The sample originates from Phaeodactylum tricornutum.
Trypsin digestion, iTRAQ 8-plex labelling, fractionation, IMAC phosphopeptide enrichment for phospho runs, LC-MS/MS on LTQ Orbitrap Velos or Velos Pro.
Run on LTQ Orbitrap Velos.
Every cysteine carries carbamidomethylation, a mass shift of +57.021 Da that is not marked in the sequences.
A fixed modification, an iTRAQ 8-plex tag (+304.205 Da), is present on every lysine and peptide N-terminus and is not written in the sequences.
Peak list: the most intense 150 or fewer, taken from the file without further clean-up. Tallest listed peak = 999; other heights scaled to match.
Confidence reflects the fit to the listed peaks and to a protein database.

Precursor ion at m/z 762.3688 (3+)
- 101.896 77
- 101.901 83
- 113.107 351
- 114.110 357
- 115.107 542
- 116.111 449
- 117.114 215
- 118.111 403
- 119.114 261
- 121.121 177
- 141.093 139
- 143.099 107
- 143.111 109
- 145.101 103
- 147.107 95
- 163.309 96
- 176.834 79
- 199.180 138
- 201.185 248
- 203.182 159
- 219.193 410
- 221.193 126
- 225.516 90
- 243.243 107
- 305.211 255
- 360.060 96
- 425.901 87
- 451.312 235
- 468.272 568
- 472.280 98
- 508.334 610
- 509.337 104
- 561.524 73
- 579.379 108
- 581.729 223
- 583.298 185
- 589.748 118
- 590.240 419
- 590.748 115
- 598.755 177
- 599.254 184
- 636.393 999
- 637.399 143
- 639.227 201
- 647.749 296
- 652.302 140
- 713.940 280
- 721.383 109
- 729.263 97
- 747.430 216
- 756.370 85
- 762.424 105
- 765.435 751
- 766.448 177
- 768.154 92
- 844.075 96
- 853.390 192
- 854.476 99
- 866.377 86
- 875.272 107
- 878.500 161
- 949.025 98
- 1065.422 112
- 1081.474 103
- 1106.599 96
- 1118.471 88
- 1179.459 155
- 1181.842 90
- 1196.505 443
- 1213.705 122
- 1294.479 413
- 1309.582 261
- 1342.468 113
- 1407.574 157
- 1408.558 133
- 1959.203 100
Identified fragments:
  451.312 y1
  508.334 y2
  579.379 y3
  636.393 y4
  765.435 y5
  878.500 y6
  1106.599 y8
  468.272 b1
  583.298 b2
  1065.422 b6
  1179.459 b7
  1294.479 b8
  1407.574 b9
  747.430 y5-H2O
  652.302 b3-H3PO4
  853.390 b5-H3PO4
  1081.474 b7-H3PO4
  1196.505 b8-H3PO4
  1309.582 b9-H3PO4
  756.370 precursor-H2O^3
  305.211 tag ion
  113.107 tag reporter
  114.110 tag reporter
  115.107 tag reporter
  116.111 tag reporter
  117.114 tag reporter
  118.111 tag reporter
  119.114 tag reporter
  121.121 tag reporter
  509.337 y2 isotope
  637.399 y4 isotope
  766.448 y5 isotope
  1408.558 b9 isotope
Hits:
1. YDS[+79.9663]SNNNDLIEGAGK (prob. 70%)
2. YDSS[+79.9663]NNNDLIEGAGK (prob. 25%)